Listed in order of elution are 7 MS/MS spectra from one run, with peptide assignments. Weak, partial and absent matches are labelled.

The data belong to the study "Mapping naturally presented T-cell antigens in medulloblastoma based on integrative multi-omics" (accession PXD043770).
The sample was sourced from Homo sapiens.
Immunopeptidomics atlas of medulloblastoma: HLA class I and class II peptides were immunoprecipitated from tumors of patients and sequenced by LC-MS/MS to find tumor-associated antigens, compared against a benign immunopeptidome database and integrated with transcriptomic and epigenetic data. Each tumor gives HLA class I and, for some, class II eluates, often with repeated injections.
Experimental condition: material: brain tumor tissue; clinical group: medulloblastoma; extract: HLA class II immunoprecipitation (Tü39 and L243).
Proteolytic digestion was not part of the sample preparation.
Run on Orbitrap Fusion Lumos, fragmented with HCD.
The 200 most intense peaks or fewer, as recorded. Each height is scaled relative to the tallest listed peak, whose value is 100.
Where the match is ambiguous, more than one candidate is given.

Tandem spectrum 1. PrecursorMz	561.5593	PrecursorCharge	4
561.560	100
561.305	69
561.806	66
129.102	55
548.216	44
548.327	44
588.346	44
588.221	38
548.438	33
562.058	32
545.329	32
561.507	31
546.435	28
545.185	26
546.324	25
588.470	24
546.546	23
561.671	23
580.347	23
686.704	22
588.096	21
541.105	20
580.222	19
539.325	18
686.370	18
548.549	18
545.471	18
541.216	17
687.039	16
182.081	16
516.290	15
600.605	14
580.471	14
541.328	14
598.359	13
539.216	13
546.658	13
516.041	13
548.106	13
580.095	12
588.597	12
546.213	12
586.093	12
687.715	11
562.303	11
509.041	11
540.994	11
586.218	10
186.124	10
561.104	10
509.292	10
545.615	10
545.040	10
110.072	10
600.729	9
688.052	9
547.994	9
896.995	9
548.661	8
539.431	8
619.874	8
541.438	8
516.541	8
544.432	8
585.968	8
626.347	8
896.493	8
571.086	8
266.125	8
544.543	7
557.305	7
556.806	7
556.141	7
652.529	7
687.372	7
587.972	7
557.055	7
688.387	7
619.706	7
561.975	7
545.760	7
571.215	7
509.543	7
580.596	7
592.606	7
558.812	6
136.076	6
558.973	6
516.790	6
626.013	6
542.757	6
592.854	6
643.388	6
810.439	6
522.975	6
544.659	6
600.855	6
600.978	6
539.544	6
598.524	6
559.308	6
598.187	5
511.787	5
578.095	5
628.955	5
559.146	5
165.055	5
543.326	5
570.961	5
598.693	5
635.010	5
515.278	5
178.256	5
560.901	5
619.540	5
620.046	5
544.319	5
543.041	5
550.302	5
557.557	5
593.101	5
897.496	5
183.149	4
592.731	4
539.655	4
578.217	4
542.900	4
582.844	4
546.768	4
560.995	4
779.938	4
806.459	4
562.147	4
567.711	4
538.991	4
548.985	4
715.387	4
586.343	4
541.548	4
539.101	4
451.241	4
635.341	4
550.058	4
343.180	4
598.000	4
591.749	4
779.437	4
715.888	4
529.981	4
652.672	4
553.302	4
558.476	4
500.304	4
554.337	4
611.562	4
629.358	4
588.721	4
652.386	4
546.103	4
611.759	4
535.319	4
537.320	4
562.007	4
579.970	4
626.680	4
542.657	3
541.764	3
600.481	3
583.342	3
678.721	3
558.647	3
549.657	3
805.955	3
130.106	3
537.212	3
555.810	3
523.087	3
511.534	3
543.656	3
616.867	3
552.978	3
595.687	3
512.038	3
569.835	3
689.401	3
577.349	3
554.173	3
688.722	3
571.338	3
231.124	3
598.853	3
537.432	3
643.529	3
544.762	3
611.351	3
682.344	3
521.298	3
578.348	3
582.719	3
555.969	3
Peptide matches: none found
Observed mass: 2242.208 Da

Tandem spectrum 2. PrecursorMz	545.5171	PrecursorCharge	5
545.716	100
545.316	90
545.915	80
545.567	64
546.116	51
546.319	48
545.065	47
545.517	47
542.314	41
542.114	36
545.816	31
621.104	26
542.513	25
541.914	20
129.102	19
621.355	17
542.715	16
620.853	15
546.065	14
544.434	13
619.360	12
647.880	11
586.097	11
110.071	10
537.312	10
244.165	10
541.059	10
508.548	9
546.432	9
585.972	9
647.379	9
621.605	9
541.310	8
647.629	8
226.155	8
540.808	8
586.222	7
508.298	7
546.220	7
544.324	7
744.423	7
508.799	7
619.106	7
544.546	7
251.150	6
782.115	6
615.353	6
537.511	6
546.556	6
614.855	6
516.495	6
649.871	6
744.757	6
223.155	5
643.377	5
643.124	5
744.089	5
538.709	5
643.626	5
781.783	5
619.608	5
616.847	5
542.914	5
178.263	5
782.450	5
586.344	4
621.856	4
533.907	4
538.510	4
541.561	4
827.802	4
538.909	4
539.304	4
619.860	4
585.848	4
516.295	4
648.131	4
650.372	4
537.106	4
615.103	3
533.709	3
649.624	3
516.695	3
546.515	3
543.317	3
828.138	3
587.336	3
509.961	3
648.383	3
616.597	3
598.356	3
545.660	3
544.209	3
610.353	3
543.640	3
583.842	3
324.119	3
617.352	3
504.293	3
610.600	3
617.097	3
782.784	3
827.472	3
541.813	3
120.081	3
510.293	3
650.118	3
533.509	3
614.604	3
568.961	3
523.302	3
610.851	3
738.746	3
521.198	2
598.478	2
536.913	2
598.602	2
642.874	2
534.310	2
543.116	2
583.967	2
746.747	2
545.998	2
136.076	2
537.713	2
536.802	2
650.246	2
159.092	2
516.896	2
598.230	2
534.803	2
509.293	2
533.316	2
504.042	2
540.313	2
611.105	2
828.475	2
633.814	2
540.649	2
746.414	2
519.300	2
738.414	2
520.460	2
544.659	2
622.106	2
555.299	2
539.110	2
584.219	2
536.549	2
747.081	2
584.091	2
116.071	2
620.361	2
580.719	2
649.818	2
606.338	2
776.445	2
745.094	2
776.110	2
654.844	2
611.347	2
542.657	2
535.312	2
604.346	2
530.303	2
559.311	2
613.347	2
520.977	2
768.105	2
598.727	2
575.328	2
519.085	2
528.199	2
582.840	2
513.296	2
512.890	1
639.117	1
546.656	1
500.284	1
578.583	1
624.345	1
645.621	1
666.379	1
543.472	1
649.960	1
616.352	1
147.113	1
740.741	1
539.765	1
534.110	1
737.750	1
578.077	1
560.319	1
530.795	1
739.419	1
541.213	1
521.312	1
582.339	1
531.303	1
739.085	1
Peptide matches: no confident match
Observed mass: 2722.549 Da

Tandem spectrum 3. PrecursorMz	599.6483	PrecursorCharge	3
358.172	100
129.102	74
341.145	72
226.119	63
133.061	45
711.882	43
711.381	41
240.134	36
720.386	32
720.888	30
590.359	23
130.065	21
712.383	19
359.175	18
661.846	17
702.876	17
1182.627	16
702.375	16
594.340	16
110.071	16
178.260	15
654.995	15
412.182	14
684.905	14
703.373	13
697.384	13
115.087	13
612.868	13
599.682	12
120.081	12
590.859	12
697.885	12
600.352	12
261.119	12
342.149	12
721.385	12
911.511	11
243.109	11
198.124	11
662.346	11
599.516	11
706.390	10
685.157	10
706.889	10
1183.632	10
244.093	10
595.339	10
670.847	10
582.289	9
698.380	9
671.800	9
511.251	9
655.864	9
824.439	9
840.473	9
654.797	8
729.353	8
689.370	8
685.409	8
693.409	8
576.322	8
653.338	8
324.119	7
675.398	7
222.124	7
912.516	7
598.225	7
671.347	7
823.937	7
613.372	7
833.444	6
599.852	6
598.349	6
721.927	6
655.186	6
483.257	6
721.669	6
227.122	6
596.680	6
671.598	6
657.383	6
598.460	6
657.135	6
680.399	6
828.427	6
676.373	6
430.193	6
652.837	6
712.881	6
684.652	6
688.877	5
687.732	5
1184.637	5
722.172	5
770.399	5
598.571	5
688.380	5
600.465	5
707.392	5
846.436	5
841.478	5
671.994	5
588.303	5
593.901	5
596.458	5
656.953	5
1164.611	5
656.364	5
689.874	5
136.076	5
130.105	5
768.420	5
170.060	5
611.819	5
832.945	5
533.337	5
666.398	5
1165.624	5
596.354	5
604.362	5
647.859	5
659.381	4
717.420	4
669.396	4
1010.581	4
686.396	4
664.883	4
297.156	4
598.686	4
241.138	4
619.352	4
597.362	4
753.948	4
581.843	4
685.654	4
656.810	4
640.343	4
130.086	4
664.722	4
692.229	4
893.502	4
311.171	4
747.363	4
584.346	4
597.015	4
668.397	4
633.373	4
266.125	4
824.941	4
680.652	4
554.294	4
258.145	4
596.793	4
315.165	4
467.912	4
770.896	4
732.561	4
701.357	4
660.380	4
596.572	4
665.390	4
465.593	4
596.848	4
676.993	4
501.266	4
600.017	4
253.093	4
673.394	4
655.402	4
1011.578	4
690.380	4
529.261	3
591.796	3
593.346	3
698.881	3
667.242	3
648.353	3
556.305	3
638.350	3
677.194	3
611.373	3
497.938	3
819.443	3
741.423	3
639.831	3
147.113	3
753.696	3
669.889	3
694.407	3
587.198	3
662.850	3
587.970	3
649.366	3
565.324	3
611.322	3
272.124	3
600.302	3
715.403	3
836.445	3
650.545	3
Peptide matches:
  EKGDVAFVKHQTVPQN | high
Modifications: none | Precursor error: +0.8 ppm | Cleavages seen: 10 of 15 | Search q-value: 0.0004 | Organism: Homo sapiens | Observed mass: 1795.923 Da
Peak identities:
- y(3), 358.172
- y(3)-NH3, 341.145
- int. PQ, 226.119
- y(1), 133.061
- b(13)-H2O++ isotope, 711.882
- b(13)-H2O++, 711.381
- b(2)-H2O, 240.134
- b(13)++, 720.386
- b(13)++ isotope, 720.888
- b(13)-H2O++ 2nd isotope, 712.383
- y(3) isotope, 359.175
- b(12)-H2O++, 661.846
- immonium H, 110.071
- b(4)-H2O, 412.182
- immonium F, 120.081
- y(2), 261.119
- y(3)-NH3 isotope, 342.149
- b(13)++ 2nd isotope, 721.385
- y(2)-H2O, 243.109
- int. PQ-CO, 198.124
- b(12)-H2O++ isotope, 662.346
- y(2)-NH3, 244.093
- b(12)++, 670.847
- b(6)-H2O, 582.289
- b(5)-H2O, 511.251
- b(15)-H2O++ isotope, 824.439
- b(7)-H2O, 729.353
- b(12)++ isotope, 671.347
- b(15)-H2O++, 823.937
- b(15)++ isotope, 833.444
- int. PQ isotope, 227.122
- b(8)-H2O, 828.427
- b(4), 430.193
- b(13)-H2O++ 3rd isotope, 712.881
- y(14)++, 770.399
- b(8), 846.436
- b(11)-NH3++, 611.819
- b(15)++, 832.945
- b(3)-H2O, 297.156
- b(2)-H2O isotope, 241.138
- b(7), 747.363
- int. HQ, 266.125
- b(15)-H2O++ 2nd isotope, 824.941
- b(2), 258.145
- b(3), 315.165
- y(14)++ isotope, 770.896
- a(5), 501.266
- b(5), 529.261
- b(12)-H2O++ 2nd isotope, 662.850
- b(11)-H2O++, 611.322
- int. GDV, 272.124

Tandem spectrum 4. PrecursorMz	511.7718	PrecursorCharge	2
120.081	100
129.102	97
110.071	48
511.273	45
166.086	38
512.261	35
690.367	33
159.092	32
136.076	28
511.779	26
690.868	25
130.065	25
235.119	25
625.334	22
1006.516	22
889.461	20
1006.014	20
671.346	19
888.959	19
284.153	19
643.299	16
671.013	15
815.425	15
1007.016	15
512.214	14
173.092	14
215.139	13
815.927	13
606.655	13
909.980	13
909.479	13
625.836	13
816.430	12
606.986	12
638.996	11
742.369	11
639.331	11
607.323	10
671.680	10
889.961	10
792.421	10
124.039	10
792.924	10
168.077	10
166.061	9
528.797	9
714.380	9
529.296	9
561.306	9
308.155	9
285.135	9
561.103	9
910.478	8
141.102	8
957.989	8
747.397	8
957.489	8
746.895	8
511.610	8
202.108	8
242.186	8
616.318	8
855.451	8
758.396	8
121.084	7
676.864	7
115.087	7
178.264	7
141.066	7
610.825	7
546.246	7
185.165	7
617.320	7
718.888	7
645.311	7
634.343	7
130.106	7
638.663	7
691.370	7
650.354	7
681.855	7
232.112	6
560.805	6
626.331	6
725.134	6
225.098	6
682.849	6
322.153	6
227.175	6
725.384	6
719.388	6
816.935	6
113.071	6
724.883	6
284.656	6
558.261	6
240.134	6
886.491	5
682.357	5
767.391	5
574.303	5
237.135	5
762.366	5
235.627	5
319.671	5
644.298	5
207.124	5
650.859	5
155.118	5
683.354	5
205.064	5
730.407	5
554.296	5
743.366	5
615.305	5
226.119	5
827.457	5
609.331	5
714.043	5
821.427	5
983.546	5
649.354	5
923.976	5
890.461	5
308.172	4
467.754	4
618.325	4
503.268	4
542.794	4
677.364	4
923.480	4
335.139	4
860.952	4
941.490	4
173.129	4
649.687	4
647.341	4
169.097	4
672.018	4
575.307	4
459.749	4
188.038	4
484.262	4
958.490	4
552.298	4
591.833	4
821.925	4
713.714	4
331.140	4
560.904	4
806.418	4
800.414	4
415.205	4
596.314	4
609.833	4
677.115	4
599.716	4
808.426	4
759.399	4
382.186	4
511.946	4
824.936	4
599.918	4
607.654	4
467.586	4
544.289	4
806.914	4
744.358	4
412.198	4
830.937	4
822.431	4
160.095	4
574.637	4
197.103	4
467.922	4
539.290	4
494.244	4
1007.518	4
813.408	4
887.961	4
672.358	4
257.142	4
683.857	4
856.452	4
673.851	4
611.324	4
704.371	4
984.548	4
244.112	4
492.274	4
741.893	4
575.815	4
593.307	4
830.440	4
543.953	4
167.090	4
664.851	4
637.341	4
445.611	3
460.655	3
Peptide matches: no confident match
Observed mass: 1021.529 Da

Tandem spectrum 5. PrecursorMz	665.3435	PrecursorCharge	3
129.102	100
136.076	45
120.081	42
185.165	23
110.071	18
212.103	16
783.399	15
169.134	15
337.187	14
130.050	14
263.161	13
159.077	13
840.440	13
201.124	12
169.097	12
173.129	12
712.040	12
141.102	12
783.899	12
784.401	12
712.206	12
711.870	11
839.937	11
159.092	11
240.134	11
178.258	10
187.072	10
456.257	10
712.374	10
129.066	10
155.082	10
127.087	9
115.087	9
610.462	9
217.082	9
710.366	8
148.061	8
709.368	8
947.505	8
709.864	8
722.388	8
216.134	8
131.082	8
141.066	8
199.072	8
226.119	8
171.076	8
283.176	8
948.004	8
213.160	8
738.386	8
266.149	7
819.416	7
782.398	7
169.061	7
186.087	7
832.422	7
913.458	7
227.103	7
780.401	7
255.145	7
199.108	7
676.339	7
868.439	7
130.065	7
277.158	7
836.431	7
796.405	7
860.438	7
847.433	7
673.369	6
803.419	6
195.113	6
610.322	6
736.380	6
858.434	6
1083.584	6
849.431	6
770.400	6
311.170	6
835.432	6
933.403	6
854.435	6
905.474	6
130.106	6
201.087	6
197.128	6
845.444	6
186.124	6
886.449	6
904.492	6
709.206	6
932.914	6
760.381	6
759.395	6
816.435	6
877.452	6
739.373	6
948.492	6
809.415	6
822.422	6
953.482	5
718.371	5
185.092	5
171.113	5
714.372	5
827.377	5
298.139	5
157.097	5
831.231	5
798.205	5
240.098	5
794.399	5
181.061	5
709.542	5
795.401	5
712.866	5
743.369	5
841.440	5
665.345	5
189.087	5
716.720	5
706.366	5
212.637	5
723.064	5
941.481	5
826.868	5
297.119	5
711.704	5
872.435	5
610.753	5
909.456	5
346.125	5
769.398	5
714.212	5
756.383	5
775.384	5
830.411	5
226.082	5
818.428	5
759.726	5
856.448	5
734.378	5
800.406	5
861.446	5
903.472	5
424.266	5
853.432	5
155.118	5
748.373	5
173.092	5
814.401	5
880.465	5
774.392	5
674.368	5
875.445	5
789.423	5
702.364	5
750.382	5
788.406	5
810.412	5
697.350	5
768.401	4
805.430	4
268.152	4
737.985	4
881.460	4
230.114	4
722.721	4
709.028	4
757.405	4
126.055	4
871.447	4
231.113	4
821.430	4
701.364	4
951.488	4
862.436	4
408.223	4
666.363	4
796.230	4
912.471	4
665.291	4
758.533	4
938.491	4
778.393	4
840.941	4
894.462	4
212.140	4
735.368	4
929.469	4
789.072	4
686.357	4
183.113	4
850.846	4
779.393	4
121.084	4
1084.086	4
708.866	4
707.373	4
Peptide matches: unidentified
Observed mass: 1993.009 Da

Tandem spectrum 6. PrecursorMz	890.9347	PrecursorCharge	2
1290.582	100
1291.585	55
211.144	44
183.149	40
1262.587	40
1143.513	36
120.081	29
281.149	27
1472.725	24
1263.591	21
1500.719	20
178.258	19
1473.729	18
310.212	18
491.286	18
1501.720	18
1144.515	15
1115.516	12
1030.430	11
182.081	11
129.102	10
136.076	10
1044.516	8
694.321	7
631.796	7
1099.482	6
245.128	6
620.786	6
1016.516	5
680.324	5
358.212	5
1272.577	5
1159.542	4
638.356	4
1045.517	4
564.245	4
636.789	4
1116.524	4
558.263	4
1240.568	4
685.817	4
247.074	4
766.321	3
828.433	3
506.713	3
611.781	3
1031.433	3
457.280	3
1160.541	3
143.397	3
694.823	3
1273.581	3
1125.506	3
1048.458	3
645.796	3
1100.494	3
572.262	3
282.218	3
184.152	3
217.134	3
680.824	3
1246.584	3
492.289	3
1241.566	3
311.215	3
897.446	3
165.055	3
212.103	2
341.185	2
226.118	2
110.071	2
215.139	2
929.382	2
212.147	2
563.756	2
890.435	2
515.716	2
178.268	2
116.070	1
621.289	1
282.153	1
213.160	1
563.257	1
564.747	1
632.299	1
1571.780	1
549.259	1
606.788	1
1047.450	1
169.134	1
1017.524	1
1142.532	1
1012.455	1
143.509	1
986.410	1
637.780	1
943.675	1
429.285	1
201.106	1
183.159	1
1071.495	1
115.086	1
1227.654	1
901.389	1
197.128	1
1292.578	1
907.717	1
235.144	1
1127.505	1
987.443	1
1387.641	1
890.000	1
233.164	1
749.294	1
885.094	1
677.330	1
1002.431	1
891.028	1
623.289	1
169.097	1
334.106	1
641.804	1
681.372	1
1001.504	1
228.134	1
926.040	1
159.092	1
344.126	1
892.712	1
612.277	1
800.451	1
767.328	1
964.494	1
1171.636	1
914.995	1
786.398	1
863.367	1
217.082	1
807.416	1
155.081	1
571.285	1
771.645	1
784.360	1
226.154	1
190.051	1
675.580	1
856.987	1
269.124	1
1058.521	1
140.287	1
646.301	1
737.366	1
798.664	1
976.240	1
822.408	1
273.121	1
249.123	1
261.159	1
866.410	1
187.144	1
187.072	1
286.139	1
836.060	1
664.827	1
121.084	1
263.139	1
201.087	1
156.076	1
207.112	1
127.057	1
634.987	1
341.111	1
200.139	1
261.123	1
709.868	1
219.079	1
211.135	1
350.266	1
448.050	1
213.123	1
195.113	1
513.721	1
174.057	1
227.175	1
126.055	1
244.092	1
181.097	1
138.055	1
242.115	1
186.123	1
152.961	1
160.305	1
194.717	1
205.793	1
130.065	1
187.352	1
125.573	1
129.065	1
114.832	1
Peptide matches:
  MDSEFRYTLFPIVY | very high
Modifications: none | Precursor error: +0.4 ppm | Cleavages seen: 10 of 13 | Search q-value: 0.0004 | Organism: Homo sapiens | Observed mass: 1779.855 Da
Peak identities:
- b(10), 1290.582
- b(10) isotope, 1291.585
- int. PI, 211.144
- int. PI-CO, 183.149
- a(10), 1262.587
- b(9), 1143.513
- immonium F, 120.081
- y(2), 281.149
- a(12), 1472.725
- a(10) isotope, 1263.591
- b(12), 1500.719
- a(12) isotope, 1473.729
- int. PIV, 310.212
- y(4), 491.286
- b(12) isotope, 1501.720
- b(9) isotope, 1144.515
- a(9), 1115.516
- b(8), 1030.430
- y(1), 182.081
- immonium Y, 136.076
- b(11)++, 694.321
- int. FP, 245.128
- int. LFP, 358.212
- b(10)-H2O, 1272.577
- y(5), 638.356
- b(10)-H2O++, 636.789
- a(9) isotope, 1116.524
- b(2), 247.074
- b(6), 766.321
- b(8)-H2O++, 506.713
- b(8) isotope, 1031.433
- int. FPIV, 457.280
- b(11)++ isotope, 694.823
- b(10)-H2O isotope, 1273.581
- b(9)-H2O, 1125.506
- b(10)++, 645.796
- b(9)++, 572.262
- int. PI-CO isotope, 184.152
- int. FP-CO, 217.134
- y(4) isotope, 492.289
- int. PIV isotope, 311.215
- int. TL, 215.139
- b(7), 929.382
- int. PI isotope, 212.147
- b(8)++, 515.716
- y(2) isotope, 282.153
- int. IV, 213.160
- b(9)-H2O++, 563.257
- a(7), 901.389
- int. TL-H2O, 197.128
- b(10) 2nd isotope, 1292.578
- b(11), 1387.641
- int. LF-CO, 233.164
- b(6)-NH3, 749.294
- a(8), 1002.431
- b(3), 334.106
- b(6) isotope, 767.328
- int. SE, 217.082
- b(10)++ isotope, 646.301
- int. LF, 261.159
- int. TL-CO, 187.144
- immonium F isotope, 121.084
- y(2)-H2O, 263.139
- a(2), 219.079

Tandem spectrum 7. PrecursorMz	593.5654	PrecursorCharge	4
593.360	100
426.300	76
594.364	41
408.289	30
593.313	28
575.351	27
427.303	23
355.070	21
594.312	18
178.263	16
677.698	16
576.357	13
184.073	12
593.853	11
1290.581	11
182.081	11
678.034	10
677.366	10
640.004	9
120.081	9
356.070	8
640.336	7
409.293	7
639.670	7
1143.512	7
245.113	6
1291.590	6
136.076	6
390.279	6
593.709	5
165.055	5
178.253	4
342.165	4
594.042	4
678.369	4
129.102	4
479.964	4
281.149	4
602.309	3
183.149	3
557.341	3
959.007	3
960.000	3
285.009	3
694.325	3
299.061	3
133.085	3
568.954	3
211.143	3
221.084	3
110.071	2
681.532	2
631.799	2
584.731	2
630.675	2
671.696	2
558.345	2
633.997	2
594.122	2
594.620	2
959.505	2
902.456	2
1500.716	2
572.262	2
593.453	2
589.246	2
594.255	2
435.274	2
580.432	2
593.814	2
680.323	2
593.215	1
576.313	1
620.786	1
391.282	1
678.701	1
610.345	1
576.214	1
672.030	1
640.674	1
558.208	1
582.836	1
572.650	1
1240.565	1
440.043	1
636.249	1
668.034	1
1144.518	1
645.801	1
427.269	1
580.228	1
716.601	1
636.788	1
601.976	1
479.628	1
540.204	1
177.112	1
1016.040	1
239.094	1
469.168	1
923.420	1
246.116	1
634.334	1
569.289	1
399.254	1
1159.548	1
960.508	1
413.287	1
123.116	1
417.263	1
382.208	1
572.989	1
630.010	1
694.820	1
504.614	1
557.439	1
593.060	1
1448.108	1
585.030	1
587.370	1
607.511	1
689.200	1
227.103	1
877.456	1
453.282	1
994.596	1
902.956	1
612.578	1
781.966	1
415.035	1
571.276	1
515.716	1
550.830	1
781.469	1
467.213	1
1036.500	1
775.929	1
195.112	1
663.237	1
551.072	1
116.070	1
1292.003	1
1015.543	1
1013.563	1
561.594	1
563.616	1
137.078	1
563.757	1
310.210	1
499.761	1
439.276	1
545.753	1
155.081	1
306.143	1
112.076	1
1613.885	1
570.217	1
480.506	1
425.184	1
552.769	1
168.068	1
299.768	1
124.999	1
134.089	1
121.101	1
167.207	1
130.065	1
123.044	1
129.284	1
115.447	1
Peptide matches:
  SDHEAVNGILHFIDRVLLPPE | high
Modifications: none | Precursor error: -0.3 ppm | Cleavages seen: 9 of 20 | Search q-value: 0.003 | Organism: Homo sapiens | Observed mass: 2370.232 Da
Peak identities:
- b(18)+++ isotope, 677.698
- b(18)+++ 2nd isotope, 678.034
- b(18)+++, 677.366
- b(17)+++ isotope, 640.004
- immonium F, 120.081
- b(17)+++ 2nd isotope, 640.336
- b(17)+++, 639.670
- y(2), 245.113
- y(3), 342.165
- b(18)+++ 3rd isotope, 678.369
- b(17)++, 959.007
- b(17)++ 2nd isotope, 960.000
- b(15)+++, 568.954
- immonium H, 110.071
- b(17)++ isotope, 959.505
- b(16)++, 902.456
- b(17)+++ 3rd isotope, 640.674
- b(16)+++, 601.976
- b(5), 540.204
- b(18)++ isotope, 1016.040
- b(4), 469.168
- b(9), 923.420
- y(2) isotope, 246.116
- b(15)+++ isotope, 569.289
- b(17)++ 3rd isotope, 960.508
- y(2)-H2O, 227.103
- b(16)++ isotope, 902.956
- b(10), 1036.500
- b(18)++, 1015.543